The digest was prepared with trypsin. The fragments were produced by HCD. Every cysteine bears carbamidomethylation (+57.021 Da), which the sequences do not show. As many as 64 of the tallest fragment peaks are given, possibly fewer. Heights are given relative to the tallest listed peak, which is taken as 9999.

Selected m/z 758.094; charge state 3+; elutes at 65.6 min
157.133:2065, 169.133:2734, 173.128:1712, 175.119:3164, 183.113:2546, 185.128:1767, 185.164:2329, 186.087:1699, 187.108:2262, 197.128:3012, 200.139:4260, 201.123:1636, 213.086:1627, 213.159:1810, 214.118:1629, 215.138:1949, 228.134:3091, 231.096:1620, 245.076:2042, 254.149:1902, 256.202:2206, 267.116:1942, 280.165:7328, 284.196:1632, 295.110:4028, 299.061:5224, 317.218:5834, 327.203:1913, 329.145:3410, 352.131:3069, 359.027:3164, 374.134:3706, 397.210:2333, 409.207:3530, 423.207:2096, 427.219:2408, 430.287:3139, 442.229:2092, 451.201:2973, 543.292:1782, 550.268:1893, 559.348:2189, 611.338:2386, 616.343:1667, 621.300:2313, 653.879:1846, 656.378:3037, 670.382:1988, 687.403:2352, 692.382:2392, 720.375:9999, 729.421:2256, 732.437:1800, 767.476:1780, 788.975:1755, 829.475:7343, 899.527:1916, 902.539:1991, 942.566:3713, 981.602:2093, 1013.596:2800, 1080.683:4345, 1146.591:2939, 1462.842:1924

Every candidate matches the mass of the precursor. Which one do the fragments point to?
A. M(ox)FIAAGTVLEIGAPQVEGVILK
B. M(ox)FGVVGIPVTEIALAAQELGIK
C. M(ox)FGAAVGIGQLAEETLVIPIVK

Final answer: B, M(ox)FGVVGIPVTEIALAAQELGIK. b and y ions with a match: 2 for A, 12 for B and 2 for C.

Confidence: firm, 99%
Peak identities: 317.22 = y3, 559.35 = y5, 687.40 = y6, 829.48 = y8, 942.57 = y9, 1013.60 = y10, 295.11 = b2, 352.13 = b3, 451.20 = b4, 550.27 = b5, 720.38 = b7, 1146.59 = b11, 670.38 = y6-NH3, 902.54 = y18-H2O++, 543.29 = b6-CH4SO, 656.38 = b7-CH4SO, 267.12 = a2, 423.21 = a4, 692.38 = a7, 284.20 = int LGI, 327.20 = int ALAA, 329.15 = int AQE, 427.22 = int PVTE, 442.23 = int AQEL, 611.34 = int PVTEIA